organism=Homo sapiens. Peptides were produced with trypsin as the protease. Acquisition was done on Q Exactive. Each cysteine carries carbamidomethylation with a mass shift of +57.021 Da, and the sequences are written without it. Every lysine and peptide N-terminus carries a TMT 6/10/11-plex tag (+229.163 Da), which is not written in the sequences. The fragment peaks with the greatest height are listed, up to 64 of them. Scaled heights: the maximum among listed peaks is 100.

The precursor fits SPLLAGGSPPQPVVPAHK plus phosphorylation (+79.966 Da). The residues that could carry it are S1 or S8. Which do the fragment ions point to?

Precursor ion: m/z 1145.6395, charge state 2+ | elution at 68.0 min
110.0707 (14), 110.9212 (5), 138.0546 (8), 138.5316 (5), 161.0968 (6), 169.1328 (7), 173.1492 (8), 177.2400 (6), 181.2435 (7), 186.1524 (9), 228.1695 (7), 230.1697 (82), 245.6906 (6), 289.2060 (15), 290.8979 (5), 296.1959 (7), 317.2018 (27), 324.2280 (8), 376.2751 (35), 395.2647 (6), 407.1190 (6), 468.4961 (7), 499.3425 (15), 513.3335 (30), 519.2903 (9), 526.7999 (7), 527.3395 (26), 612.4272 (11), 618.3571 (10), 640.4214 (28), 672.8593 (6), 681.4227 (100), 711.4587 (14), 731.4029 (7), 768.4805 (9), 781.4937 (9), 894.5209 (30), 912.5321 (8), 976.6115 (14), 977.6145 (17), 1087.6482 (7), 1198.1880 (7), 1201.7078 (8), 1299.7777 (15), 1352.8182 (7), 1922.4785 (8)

The answer is S8, corresponding to SPLLAGGS(+79.97)PPQPVVPAHK. Compatible with b1+ at 317.2018, b3+ at 527.3395 and b4+ at 640.4214: S8. Not compatible: S1.

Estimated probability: 99%
What each peak is: 110.07 is immonium H, 230.17 is tag ion, 289.21 is a1+, 296.20 is int(PVV), 317.20 is b1+, 324.23 is int(PLL), 376.28 is y1+, 395.26 is int(PLLA), 499.34 is a3+, 513.33 is y2+, 519.29 is int(PPQPV), 527.34 is b3+, 612.43 is a4+, 618.36 is int(PPQPVV), 640.42 is b4+, 681.42 is y4+, 711.46 is b5+, 768.48 is b6+, 894.52 is b8-H3PO4+, 976.61 is y7+, 977.61 is y7+ M+1, 1087.65 is y8-NH3+